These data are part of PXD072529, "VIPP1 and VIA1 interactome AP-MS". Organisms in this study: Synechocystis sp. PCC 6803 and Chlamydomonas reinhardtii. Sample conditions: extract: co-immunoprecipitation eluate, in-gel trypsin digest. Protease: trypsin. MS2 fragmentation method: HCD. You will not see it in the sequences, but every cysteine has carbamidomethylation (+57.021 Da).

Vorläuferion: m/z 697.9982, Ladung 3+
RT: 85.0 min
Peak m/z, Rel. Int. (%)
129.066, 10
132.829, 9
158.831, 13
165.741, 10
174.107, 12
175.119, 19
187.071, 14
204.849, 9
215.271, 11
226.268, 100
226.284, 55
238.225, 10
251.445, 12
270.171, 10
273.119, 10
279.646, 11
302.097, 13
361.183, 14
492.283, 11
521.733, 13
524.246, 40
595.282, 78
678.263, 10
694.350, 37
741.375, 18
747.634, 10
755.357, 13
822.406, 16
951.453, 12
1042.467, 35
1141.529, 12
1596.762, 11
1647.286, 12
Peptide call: DADPEKVSEAVEQVAYADR - 99%
Modifications: none | Elemental formula: C88H138N24O35 | Calculated monoisotopic mass: 2090.9756 Da | Precursor mass error: -1.4 ppm | Bond coverage: 11 of 18 | From protein: CobW C-terminal domain-containing protein (CHLRE_16g692901v5, A0A2K3CSE2) | Taxon: Chlamydomonas reinhardtii | Neutral mass: 2090.973 Da
Peak identities: 175.119 [y1] | 187.071 [b2] | 273.119 [y2-NH3] | 302.097 [b3] | 361.183 [y3] | 521.733 [b10++] | 524.246 [y4] | 595.282 [y5] | 694.350 [y6] | 755.357 [b7] | 822.406 [y7] | 951.453 [y8] | 1042.467 [b10] | 1141.529 [b11]